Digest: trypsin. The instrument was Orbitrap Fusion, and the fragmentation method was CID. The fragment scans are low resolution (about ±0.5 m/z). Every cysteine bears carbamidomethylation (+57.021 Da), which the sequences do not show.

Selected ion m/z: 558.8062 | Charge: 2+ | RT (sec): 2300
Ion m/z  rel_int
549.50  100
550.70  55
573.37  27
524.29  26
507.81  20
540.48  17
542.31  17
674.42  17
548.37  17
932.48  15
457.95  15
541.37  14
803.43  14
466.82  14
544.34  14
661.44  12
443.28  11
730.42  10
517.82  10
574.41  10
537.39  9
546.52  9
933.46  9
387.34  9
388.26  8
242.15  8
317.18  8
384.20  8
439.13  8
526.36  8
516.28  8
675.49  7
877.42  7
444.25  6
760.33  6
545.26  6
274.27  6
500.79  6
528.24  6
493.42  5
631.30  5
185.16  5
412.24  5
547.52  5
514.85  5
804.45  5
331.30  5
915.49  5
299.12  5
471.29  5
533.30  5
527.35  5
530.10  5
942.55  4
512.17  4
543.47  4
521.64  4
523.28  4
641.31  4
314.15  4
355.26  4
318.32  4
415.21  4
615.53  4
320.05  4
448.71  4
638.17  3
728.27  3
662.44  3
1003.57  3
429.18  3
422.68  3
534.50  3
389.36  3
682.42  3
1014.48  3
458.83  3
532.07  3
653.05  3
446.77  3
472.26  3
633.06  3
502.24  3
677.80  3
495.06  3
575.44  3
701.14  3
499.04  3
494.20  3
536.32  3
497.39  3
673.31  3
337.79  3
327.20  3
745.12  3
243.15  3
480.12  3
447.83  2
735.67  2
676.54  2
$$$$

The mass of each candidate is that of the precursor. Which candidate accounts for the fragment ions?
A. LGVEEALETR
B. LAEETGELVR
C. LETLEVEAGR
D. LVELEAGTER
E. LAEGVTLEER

Answer: B

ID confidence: 99%
Identified fragments: 274.27 y2, 387.34 y3, 573.37 y5, 674.42 y6, 803.43 y7, 932.48 y8, 466.82 y8²⁺, 1003.57 y9, 185.16 b2, 314.15 b3, 443.28 b4, 544.34 b5, 730.42 b7, 942.55 b9, 915.49 y8-NH3, 457.95 y8-H2O²⁺, 526.36 b5-H2O, 549.50 parent-H2O²⁺, 545.26 b5+i, 574.41 y5+i, 675.49 y6+i, 804.45 y7+i, 933.46 y8+i